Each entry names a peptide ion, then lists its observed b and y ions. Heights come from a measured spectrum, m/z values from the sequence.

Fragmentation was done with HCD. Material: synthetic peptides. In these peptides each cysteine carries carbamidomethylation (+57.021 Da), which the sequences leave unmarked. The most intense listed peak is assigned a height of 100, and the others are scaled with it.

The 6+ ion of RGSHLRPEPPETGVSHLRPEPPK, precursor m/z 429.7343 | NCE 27
147.113 8 y(1)
171.113 3 y(3) 2+
219.614 4 b(4) 2+
244.166 10 y(2)
268.824 3 b(7) 3+
311.839 30 b(8) 3+
325.191 5 y(8) 3+
341.218 20 y(3)
344.190 49 b(9) 3+
354.201 14 y(9) 3+
354.207 14 b(6) 2+
387.224 4 y(10) 3+
406.231 6 y(11) 3+
418.753 11 y(7) 2+
419.555 7 b(11) 3+
438.221 5 b(4)
439.914 11 y(12) 3+
467.254 100 b(8) 2+
487.283 15 y(8) 2+
515.279 21 y(14) 3+
515.781 38 b(9) 2+
530.799 34 y(9) 2+
547.630 5 y(15) 3+
580.333 7 y(10) 2+
608.844 13 y(11) 2+
628.828 22 b(11) 2+
659.367 20 y(12) 2+
707.863 12 b(13) 2+
723.889 6 y(13) 2+

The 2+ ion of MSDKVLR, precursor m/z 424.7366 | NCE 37
175.119 100 y(1)
258.187 6 y(4) 2+
288.203 39 y(2)
359.216 13 y(6) 2+
387.271 56 y(3)
515.366 62 y(4)
630.393 36 y(5)
717.425 52 y(6)

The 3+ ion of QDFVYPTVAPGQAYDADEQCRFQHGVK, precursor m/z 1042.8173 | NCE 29
147.113 1 y(1)
244.093 36 b(2)
303.203 6 y(3)
391.161 63 b(3)
440.262 9 y(4)
490.230 28 b(4)
568.320 2 y(5)
644.814 3 y(10) 2+
653.293 9 b(5)
715.389 2 y(6)
737.846 3 y(12) 2+
871.490 2 y(7)
876.892 2 y(14) 2+
912.410 3 y(15) 2+
1004.950 4 y(17) 2+
1021.499 2 b(9)
1031.520 3 y(8)
1053.477 70 y(18) 2+
1088.995 35 y(19) 2+
1138.529 9 y(20) 2+
1159.579 4 y(9)
1189.053 9 y(21) 2+
1237.579 100 y(22) 2+
1288.621 11 y(10)
1319.111 27 y(23) 2+
1403.648 3 y(11)
1474.686 13 y(12)
1589.713 3 y(13)

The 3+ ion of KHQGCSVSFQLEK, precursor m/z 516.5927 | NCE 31
147.113 29 y(1)
226.124 2 b(4) 2+
266.161 5 b(2)
276.155 7 y(2)
332.687 2 y(5) 2+
349.656 10 b(6) 2+
389.239 13 y(3)
394.220 4 b(3)
399.190 4 b(7) 2+
442.706 5 b(8) 2+
451.241 3 b(4)
517.298 100 y(4)
580.269 8 b(10) 2+
664.366 18 y(5)
698.304 11 b(6)
751.398 65 y(6)
797.372 5 b(7)
850.467 8 y(7)
884.404 3 b(8)
937.499 6 y(8)

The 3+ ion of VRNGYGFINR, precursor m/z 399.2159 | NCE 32
175.119 48 y(1)
201.627 3 y(3) 2+
214.124 2 b(4) 2+
256.177 7 b(2)
275.161 3 y(4) 2+
289.162 46 y(2)
370.220 8 b(3)
402.246 100 y(3)
427.241 40 b(4)
548.786 3 y(9) 2+
549.314 27 y(4)
590.305 12 b(5)
606.336 65 y(5)
647.326 46 b(6)
794.394 10 b(7)

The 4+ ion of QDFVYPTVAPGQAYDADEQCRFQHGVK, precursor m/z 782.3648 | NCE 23
147.113 1 y(1)
244.093 3 b(2)
303.203 1 y(3)
391.161 3 b(3)
490.230 6 b(4)
580.293 1 y(9) 2+
584.930 1 y(14) 3+
644.814 3 y(10) 2+
653.293 11 b(5)
670.302 1 y(17) 3+
702.653 100 y(18) 3+
726.332 26 y(19) 3+
737.846 4 y(12) 2+
759.355 1 y(20) 3+
795.360 5 y(13) 2+
825.389 7 y(22) 3+
851.393 8 b(7)
876.892 11 y(14) 2+
879.743 4 y(23) 3+
912.410 9 y(15) 2+
950.462 8 b(8)
976.439 4 y(16) 2+
1004.950 8 y(17) 2+
1021.499 13 b(9)
1053.477 56 y(18) 2+
1088.995 8 y(19) 2+
1138.529 2 y(20) 2+
1474.686 1 y(12)

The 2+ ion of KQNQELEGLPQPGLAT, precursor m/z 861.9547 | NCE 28
120.066 1 y(1)
191.103 2 y(2)
257.161 1 b(2)
304.187 1 y(3)
361.208 1 y(4)
371.204 1 b(3)
458.261 100 y(5)
464.230 1 b(8) 2+
499.262 1 b(4)
520.772 2 b(9) 2+
569.299 1 b(10) 2+
586.320 1 y(6)
628.305 3 b(5)
633.328 3 b(11) 2+
681.854 1 b(12) 2+
683.372 27 y(7)
710.365 5 b(13) 2+
741.389 6 b(6)
766.907 3 b(14) 2+
796.456 1 y(8)
802.426 1 b(15) 2+
870.432 8 b(7)
927.453 5 b(8)
982.520 1 y(10)
1040.537 50 b(9)
1137.590 2 b(10)
1265.648 30 b(11)
1419.723 1 b(13)

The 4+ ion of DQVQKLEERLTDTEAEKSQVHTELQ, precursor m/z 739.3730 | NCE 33
147.076 100 y(1)
244.093 83 b(2)
260.160 32 y(2)
343.161 19 b(3)
471.220 3 b(4)
490.251 3 y(4)
586.295 2 b(15) 3+
599.315 3 b(5)
599.807 2 y(10) 2+
610.302 6 y(16) 3+
627.310 8 y(5)
629.309 3 b(16) 3+
635.325 4 y(11) 2+
662.336 3 y(17) 3+
670.862 4 b(11) 2+
699.847 2 y(12) 2+
701.018 4 b(18) 3+
726.378 5 y(6)
728.376 14 b(12) 2+
778.899 3 b(13) 2+
822.414 10 b(21) 3+
828.757 2 y(21) 3+
841.441 6 b(7)
843.421 12 b(14) 2+
854.437 3 y(7)
856.096 4 b(22) 3+
871.444 3 y(22) 3+
878.939 5 b(15) 2+
899.110 10 b(23) 3+
904.466 3 y(23) 3+
936.805 3 b(24) 3+
941.469 8 y(8)
943.461 7 b(16) 2+

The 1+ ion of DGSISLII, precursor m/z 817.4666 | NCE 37
173.056 32 b(2)
245.186 24 y(2)
260.088 100 b(3)
373.172 24 b(4)
460.204 29 b(5)

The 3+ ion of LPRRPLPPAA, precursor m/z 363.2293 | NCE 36
211.144 1 b(2)
258.145 1 y(3)
262.177 3 b(4) 2+
310.703 7 b(5) 2+
367.245 100 b(3)
415.772 15 b(7) 2+
464.298 12 b(8) 2+
499.817 1 b(9) 2+
523.346 1 b(4)
620.399 2 b(5)
733.483 1 b(6)

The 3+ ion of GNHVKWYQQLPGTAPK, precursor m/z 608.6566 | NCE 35
147.113 15 y(1)
172.072 3 b(2)
237.140 6 y(5) 2+
244.166 62 y(2)
285.666 14 y(6) 2+
309.131 20 b(3)
315.203 10 y(3)
342.208 1 y(7) 2+
361.690 1 b(6) 2+
408.199 16 b(4)
416.250 3 y(4)
443.222 4 b(7) 2+
473.272 8 y(5)
507.251 9 b(8) 2+
536.294 5 b(5)
570.325 100 y(6)
627.823 4 b(10) 2+
683.409 18 y(7)
708.885 4 y(12) 2+
722.373 5 b(6)
755.383 3 b(13) 2+
811.467 8 y(8)
826.949 2 y(14) 2+
885.437 6 b(7)
939.526 2 y(9)
1013.495 3 b(8)
1102.589 2 y(10)
1141.554 2 b(9)
1254.638 3 b(10)

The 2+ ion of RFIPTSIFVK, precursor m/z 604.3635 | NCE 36
147.113 62 y(1)
246.181 40 y(2)
304.177 3 b(2)
308.184 1 b(5) 2+
351.700 1 b(6) 2+
393.250 20 y(3)
408.242 1 b(7) 2+
417.261 13 b(3)
481.777 1 b(8) 2+
506.334 2 y(4)
514.314 1 b(4)
593.366 2 y(5)
615.361 6 b(5)
694.413 1 y(6)
702.393 74 b(6)
791.466 7 y(7)
815.477 100 b(7)
904.550 1 y(8)
962.546 74 b(8)
1051.619 1 y(9)
1061.614 16 b(9)

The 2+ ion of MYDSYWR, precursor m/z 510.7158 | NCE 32
175.119 10 y(1)
295.111 6 b(2)
361.198 5 y(2)
410.138 3 b(3)
445.196 1 y(6) 2+
497.170 1 b(4)
524.262 7 y(3)
611.294 45 y(4)
726.321 100 y(5)
889.384 59 y(6)